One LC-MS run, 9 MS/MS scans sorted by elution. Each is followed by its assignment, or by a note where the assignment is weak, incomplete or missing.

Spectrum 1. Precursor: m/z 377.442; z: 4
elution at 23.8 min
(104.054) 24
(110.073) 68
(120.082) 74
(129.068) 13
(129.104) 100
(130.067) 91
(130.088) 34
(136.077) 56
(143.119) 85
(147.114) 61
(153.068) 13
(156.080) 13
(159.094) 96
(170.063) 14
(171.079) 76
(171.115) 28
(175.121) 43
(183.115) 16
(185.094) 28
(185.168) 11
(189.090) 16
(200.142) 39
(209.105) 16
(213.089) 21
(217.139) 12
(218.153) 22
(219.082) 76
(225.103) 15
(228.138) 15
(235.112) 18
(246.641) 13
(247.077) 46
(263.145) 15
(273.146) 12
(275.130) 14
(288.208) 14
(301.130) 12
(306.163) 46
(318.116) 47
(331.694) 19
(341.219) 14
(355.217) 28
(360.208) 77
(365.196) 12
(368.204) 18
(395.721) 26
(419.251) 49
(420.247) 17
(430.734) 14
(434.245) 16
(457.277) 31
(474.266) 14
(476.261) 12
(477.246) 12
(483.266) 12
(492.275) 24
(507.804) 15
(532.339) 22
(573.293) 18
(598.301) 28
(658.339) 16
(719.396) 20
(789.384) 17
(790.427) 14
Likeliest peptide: DMAVNWAGGLHHAK
Estimated probability: 99%
Other contenders: none found
Modified residues: none | Bond coverage: 9 of 13 | Species: Homo sapiens | Cleavage: one end was not made by the enzyme | Residues whose order the peaks leave open: D1-M2, V4-W6, G9-L10
What each peak is: 104.05 is immonium M, 110.07 is immonium H, 129.10 is y1-H2O, 130.09 is y1-NH3, 147.11 is y1, 159.09 is immonium W, 200.14 is y2-H2O, 218.15 is y2, 219.08 is a2, 228.14 is int(GGL), 246.64 is y4++, 247.08 is b2, 318.12 is b3, 331.69 is y6++, 355.22 is y3, 360.21 is y7++, 365.20 is int(GGLH), 395.72 is y8++, 474.27 is y4-H2O, 492.28 is y4, 719.40 is y7, 790.43 is y8

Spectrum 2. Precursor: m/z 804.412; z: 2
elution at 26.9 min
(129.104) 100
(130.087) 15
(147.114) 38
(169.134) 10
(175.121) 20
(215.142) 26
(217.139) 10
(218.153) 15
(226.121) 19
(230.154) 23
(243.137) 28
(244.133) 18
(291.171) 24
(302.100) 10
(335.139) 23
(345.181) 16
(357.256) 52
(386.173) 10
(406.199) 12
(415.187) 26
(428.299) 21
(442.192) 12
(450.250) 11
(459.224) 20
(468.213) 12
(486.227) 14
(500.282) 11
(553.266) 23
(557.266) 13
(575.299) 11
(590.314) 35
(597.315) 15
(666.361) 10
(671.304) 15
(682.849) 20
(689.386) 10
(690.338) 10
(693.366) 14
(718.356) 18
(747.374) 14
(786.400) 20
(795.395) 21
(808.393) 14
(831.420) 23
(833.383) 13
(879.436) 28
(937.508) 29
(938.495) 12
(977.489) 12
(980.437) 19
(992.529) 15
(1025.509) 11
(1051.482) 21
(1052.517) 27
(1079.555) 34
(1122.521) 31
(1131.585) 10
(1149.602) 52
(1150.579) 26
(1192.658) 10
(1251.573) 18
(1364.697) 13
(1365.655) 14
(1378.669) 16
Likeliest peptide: no confident match

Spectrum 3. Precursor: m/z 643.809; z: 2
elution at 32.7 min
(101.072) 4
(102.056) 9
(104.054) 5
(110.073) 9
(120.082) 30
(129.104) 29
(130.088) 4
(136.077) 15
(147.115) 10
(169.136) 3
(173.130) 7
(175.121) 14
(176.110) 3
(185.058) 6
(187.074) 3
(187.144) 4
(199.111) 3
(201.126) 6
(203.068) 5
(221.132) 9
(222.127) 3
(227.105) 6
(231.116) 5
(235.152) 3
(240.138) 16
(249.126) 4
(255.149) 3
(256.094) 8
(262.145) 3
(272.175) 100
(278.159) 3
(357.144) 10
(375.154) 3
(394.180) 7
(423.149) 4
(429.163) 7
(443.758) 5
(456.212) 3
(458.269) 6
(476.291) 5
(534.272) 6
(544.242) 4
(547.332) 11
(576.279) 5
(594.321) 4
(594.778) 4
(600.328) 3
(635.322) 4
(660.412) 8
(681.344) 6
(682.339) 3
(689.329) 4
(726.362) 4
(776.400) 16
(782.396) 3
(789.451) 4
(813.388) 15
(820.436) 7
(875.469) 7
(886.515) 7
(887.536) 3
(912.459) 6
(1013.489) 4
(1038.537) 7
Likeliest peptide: DSATVSGYDIMK
Estimated probability: 99%
Other contenders: none found
Modified residues: none | Bond coverage: 6 of 11 | Species: Homo sapiens | Cleavage: one end was not made by the enzyme | Residues whose order the peaks leave open: D1-S2, A3-T4, G7-I10
What each peak is: 104.05 is immonium M, 129.10 is y1-H2O, 130.09 is y1-NH3, 136.08 is immonium Y, 147.12 is y1, 185.06 is b2-H2O, 203.07 is b2, 256.09 is b3-H2O, 278.16 is y2, 357.14 is b4-H2O, 375.15 is b4, 456.21 is b5-H2O, 726.36 is y6, 813.39 is y7, 912.46 is y8

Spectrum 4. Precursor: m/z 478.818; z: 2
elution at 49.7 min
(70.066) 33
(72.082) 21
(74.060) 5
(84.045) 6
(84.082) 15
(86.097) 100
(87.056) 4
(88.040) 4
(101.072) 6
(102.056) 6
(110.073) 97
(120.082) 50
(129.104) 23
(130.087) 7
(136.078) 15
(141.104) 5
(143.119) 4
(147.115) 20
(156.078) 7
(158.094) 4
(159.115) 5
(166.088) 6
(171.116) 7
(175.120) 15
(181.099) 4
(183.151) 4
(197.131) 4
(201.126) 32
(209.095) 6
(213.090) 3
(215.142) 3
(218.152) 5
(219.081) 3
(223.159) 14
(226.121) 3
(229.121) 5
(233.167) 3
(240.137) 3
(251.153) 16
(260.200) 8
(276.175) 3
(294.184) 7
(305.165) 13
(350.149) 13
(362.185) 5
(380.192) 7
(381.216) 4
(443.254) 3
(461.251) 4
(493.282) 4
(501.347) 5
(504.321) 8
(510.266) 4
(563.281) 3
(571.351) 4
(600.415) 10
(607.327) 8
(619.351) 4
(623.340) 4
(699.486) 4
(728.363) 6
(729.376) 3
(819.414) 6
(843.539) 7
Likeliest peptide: LGSVVLQLK
Estimated probability: 95%
Other contenders: none found
Modified residues: none | Bond coverage: 7 of 8 | Species: Homo sapiens | Cleavage: one end was not made by the enzyme | Residues whose order the peaks leave open: L6-Q7
What each peak is: 72.08 is immonium V, 84.05 is immonium Q-NH3, 84.08 is immonium K-NH3, 86.10 is immonium L/I, 101.07 is immonium Q, 129.10 is y1-H2O, 130.09 is y1-NH3, 143.12 is a2, 147.12 is y1, 171.12 is b2, 240.14 is b3-H2O, 260.20 is y2, 501.35 is y4, 600.42 is y5, 699.49 is y6, 843.54 is y8

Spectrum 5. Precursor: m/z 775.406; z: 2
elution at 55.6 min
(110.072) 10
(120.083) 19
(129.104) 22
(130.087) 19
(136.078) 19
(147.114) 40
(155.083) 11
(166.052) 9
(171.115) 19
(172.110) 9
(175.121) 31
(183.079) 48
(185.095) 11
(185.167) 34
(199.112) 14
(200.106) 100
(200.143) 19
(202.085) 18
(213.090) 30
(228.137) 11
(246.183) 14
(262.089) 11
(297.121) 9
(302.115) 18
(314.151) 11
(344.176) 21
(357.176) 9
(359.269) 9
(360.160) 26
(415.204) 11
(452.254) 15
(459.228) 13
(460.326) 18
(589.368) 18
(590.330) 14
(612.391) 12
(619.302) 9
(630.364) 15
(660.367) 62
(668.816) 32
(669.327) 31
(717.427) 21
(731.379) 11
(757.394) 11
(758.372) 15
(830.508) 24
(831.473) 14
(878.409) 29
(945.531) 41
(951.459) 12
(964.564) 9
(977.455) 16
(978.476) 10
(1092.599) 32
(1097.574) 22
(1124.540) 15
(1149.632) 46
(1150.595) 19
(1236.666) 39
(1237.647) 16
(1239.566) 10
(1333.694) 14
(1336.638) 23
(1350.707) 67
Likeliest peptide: AQNSGFDLQETLVK
Estimated probability: 99%
Other contenders: none found
Modified residues: none | Bond coverage: 12 of 13 | Species: Homo sapiens | Cleavage: one end was not made by the enzyme | Residues whose order the peaks leave open: A1-Q2
What each peak is: 120.08 is immonium F, 129.10 is y1-H2O, 130.09 is y1-NH3, 147.11 is y1, 172.11 is a2, 183.08 is b2-NH3, 200.11 is b2, 246.18 is y2, 297.12 is b3-NH3, 314.15 is b3, 359.27 is y3, 460.33 is y4, 589.37 is y5, 717.43 is y6, 731.38 is y13-NH3++, 830.51 is y7, 945.53 is y8, 1092.60 is y9, 1149.63 is y10, 1236.67 is y11, 1333.69 is y12-NH3, 1350.71 is y12

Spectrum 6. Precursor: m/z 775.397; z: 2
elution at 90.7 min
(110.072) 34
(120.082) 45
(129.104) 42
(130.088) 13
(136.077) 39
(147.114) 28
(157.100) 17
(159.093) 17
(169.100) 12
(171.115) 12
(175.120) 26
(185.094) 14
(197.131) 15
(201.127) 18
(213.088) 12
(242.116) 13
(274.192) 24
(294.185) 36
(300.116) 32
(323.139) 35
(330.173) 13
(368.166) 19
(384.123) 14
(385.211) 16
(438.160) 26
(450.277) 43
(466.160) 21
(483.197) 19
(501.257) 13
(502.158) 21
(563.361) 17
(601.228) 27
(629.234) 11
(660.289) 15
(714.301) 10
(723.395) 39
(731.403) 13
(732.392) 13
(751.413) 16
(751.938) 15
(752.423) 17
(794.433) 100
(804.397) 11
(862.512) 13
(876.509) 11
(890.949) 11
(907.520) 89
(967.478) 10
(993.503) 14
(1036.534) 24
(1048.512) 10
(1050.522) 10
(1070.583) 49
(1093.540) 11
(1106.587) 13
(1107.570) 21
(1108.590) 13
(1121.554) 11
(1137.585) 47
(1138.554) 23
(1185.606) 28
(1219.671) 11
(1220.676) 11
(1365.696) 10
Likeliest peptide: SPDITC(+57.02)VFLNVER
Estimated probability: 80%
Other contenders: none found
What each peak is: 120.08 is immonium F, 157.10 is a2, 175.12 is y1, 185.09 is b2, 876.51 is y7, 1036.53 is y8, 1137.59 is y9, 1365.70 is y11

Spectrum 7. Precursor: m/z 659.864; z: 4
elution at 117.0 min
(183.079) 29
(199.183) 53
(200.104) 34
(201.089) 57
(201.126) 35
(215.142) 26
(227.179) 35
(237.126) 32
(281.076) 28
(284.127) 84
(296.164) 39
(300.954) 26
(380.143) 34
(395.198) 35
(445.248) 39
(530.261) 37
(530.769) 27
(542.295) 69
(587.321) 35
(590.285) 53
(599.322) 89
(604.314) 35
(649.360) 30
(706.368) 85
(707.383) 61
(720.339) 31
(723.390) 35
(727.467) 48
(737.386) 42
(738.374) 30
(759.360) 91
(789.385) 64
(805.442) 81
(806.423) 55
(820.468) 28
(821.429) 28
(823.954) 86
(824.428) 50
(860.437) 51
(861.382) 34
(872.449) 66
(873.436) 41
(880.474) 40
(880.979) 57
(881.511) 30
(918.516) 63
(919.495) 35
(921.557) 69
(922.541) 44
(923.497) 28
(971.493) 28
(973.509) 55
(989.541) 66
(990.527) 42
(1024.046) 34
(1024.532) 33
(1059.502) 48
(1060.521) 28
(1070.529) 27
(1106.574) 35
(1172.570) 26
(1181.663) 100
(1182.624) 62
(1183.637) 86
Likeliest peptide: EALLYTWLAEHKPLVLC(+57.02)GPPGSGK
Estimated probability: 90%
Other contenders: none found
Modified residues: carbamidomethylation on C17 | Bond coverage: 11 of 23 | Species: Homo sapiens | Cleavage: one end was not made by the enzyme | Residues whose order the peaks leave open: E1-A2, A9-L14, V15-L16, P20-K24
What each peak is: 183.08 is b2-H2O, 201.09 is b2, 296.16 is b3-H2O, 445.25 is y5, 542.30 is y6, 587.32 is y17+++, 599.32 is y7, 649.36 is y18+++, 737.39 is y20+++, 759.36 is y8, 823.95 is y16++, 880.47 is y17++, 880.98 is y17++ M+1, 971.49 is y10, 973.51 is y18++, 990.53 is b8, 1024.05 is y19++

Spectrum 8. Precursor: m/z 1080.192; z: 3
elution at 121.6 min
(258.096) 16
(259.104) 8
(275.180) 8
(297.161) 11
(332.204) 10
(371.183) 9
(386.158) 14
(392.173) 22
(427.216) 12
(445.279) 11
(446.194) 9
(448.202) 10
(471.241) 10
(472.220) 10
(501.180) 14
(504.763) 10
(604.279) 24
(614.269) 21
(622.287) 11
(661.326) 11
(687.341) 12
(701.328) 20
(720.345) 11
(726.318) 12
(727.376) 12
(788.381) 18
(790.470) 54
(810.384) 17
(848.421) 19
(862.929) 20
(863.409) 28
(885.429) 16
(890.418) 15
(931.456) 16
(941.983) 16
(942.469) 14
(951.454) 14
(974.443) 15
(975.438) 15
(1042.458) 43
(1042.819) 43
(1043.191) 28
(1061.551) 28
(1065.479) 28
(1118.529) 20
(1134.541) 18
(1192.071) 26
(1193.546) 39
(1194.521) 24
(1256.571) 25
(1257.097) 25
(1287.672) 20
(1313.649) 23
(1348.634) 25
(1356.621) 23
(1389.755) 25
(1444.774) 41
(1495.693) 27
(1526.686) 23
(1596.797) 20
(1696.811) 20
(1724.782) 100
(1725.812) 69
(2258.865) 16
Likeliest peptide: LPC(+57.02)QDLEFVQFHPTGIYGAGC(+57.02)LITEGC(+57.02)R
Estimated probability: 90%
Other contenders: none found
Modified residues: carbamidomethylation on C3, carbamidomethylation on C21 and carbamidomethylation on C27 | Bond coverage: 13 of 27 | Species: Homo sapiens | Cleavage: one end was not made by the enzyme | Residues whose order the peaks leave open: L1-D5, V9-F11, P13-T14, G18-A19, G20-C21, L22-E25, G26-R28
What each peak is: 392.17 is y3, 501.18 is int(PC(+57.02)QD), 614.27 is b5, 848.42 is y7, 885.43 is b15++, 931.46 is y17++, 1065.48 is y9, 1118.53 is y20++, 1192.07 is y21++, 1193.55 is y11, 1256.57 is y22++, 1356.62 is y12, 1526.69 is y14, 1724.78 is y16

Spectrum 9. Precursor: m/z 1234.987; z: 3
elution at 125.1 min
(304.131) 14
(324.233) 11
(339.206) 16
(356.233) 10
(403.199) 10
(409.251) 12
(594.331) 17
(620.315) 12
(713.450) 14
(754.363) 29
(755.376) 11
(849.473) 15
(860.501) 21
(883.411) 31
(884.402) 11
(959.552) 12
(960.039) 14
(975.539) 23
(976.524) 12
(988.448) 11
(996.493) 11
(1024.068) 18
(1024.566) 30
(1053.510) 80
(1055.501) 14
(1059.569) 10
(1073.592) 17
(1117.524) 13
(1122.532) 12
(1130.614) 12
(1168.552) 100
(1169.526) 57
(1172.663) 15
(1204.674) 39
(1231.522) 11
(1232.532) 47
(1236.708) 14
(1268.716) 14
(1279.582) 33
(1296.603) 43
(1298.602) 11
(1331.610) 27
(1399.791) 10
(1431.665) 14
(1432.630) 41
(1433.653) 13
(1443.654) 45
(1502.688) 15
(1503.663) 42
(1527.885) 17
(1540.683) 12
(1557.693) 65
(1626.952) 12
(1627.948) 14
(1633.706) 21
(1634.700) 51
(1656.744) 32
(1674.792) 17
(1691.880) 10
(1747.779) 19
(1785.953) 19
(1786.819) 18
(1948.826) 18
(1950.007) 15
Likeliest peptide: LNKPFLFDTKPLIVQYEVNFQN(+0.98)GIEC(+57.02)GGAYVK
Estimated probability: 99%
Other contenders: none found
Modified residues: deamidation on N22 and carbamidomethylation on C26 | Bond coverage: 19 of 31 | Species: Homo sapiens | Residues whose order the peaks leave open: L1-K3, P4-L6, T9-K10, P11-I13, Q15-Y16, G27-A29, Y30-K32
What each peak is: 339.21 is b3-NH3, 356.23 is b3, 409.25 is y3, 594.33 is y6, 620.32 is int(PFLFD), 713.45 is b6, 754.36 is y7, 860.50 is b7, 883.41 is y8, 884.40 is y16-H2O++, 959.55 is b16++, 975.54 is b8, 996.49 is y9, 1024.07 is b17++, 1024.57 is b17++ M+1, 1053.51 is y10, 1059.57 is b9-NH3, 1073.59 is b18++, 1130.61 is b19++, 1168.55 is y11, 1204.67 is b10, 1279.58 is y12-NH3, 1296.60 is y12, 1443.65 is y13, 1527.89 is b13, 1540.68 is y14-NH3, 1557.69 is y14, 1626.95 is b14, 1627.95 is b14 M+1, 1656.74 is y15

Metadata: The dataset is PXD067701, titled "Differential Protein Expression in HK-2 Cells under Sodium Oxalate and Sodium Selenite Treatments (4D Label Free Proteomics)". Species sampled: Homo sapiens. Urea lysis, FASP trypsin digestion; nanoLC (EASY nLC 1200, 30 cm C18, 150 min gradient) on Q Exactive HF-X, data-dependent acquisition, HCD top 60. Recorded for this sample: strain: HK-2; material: cells. Enzyme: trypsin. Precursor fragmentation: HCD.